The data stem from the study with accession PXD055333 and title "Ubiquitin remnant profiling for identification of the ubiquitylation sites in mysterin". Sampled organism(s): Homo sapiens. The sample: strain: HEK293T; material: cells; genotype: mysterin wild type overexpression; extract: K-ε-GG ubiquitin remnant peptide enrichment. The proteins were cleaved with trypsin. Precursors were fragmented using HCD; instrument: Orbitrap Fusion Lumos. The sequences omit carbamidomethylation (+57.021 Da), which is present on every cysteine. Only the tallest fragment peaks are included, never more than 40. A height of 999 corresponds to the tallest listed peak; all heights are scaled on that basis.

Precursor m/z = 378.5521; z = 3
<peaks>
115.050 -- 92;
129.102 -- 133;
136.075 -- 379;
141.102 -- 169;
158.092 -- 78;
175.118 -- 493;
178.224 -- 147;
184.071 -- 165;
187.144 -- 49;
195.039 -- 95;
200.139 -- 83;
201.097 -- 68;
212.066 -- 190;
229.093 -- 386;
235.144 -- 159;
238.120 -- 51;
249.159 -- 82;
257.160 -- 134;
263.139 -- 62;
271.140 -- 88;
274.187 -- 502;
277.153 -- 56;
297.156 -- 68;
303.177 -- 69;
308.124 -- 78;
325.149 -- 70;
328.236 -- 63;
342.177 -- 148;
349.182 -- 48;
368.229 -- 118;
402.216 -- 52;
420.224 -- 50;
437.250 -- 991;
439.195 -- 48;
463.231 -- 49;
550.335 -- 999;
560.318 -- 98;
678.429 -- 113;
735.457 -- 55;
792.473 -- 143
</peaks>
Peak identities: y4 = 550.335, y3 = 437.250, y2 = 274.187, y1 = 175.118, b2 = 229.093, immonium Y = 136.075, b2-17 = 212.066, internal YV-28 = 235.144, b3 = 342.177, y5 = 792.473, y2-17 = 257.160, internal LY-28 = 249.159, y1-17 = 158.092, b3-17 = 325.149, a2 = 201.097, internal YV = 263.139, internal LY = 277.153, y3-17 = 420.224
Leading candidate: NNIK[GG]LYVR - 99%
PTMs: a diglycine remnant of ubiquitin on K4
Formula: C50H84N16O14
Bonds covered: 6 of 7
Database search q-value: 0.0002
Measured neutral mass: 1132.634 Da
Stretches of unproven order: none